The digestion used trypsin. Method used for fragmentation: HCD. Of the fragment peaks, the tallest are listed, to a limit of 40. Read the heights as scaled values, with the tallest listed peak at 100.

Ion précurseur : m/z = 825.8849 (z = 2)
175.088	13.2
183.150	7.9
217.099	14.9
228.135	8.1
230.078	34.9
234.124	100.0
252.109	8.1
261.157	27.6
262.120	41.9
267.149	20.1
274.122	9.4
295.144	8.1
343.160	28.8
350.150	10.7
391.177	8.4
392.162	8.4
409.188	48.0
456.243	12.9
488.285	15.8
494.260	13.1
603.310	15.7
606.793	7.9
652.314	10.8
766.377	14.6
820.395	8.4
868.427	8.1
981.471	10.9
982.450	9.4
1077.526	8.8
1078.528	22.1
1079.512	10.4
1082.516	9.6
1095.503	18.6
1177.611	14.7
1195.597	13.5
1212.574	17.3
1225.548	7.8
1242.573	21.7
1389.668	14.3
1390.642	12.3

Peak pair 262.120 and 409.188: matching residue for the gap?
Between the peaks lies a gap of 147.068, matching phenylalanine (F), for which the residue mass is 147.068.

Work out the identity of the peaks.
mz,ion
261.157,y2 +NK
488.285,y4 +NI
603.310,y5 +D
766.377,y6 +Y
981.471,y8 +NT
1095.503,y9 +N
1242.573,y10 +F
1389.668,y11 +F
262.120,b2 +NF
409.188,b3 +F
1225.548,y10-17
391.177,b3-18
392.162,b3-17
234.124,a2
228.135,internal NI
230.078,internal DN
267.149,internal FF-28
295.144,internal FF
343.160,internal DNI

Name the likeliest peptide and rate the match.
NFFFNNTYDNINK (prob. 99%)

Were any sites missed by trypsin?
Missed cleavages: none.

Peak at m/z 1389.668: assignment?
Identity of m/z 1389.668: y11 - the last 11 residues (FFNNTYDNINK), charge 1+.

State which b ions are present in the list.
b2 and b3.

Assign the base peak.
m/z 234.124, ion a2, the first 2 residues (NF), charge 1+, minus CO.